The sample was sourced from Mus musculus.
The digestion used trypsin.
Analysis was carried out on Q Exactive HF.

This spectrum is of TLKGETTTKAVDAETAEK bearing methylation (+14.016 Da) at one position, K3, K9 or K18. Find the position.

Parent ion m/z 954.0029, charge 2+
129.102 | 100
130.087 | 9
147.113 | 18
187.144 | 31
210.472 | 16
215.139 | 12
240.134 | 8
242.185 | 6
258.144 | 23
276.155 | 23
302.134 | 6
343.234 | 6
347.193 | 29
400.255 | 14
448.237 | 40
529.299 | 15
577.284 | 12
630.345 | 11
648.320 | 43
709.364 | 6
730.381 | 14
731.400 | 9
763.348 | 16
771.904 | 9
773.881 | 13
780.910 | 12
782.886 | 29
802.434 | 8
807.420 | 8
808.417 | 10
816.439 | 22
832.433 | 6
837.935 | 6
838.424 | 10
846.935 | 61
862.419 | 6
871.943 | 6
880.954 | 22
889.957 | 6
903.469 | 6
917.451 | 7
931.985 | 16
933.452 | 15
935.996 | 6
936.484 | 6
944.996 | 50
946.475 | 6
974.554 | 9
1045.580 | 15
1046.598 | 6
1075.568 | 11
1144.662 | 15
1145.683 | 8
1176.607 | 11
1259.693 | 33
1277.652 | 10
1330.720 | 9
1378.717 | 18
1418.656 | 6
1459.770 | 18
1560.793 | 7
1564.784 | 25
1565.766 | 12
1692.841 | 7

The modification lies on K9, hence TLKGETTTK(me)AVDAETAEK. K9 accounts for y15++ at 782.886, y13 at 1378.717 and y15 at 1564.784, which K3 cannot do. y4 at 448.237, y6 at 648.320 and b12 at 1259.693 can be explained by K9 but not by K18.

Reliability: 0.90
Interpreted peaks: 129.102 is y1-H2O | 846.935 is y16++ | 944.996 is p-H2O++ | 648.320 is y6 | 448.237 is y4 | 1259.693 is b12 | 187.144 is a2 | 782.886 is y15++ | 347.193 is y3 | 1564.784 is y15 | 276.155 is y2 | 258.144 is y2-H2O | 880.954 is b17++ | 816.439 is b16++ | 1459.770 is b14 | 147.113 is y1 | 1378.717 is y13 | 763.348 is y7 | 933.452 is y9 | 1144.662 is b11 | 1045.580 is b10 | 529.299 is b5 | 730.381 is b14++ | 400.255 is b4 | 773.881 is y15-H2O++ | 577.284 is y5 | 780.910 is b15++ | 215.139 is b2 | 1176.607 is y11 | 1075.568 is y10 | 630.345 is b6 | 1277.652 is y12 | 838.424 is y16-NH3++ | 130.087 is y1-NH3 | 1330.720 is b13 | 771.904 is b15-H2O++ | 974.554 is b9 | 731.400 is b7 | 807.420 is b16-H2O++ | 1692.841 is y16 | 1560.793 is b15 | 832.433 is b8 | 837.935 is y16-H2O++ | 302.134 is internal-AET | 242.185 is internal-LK | 903.469 is y17++ | 862.419 is y8 | 871.943 is b17-H2O++ | 343.234 is b3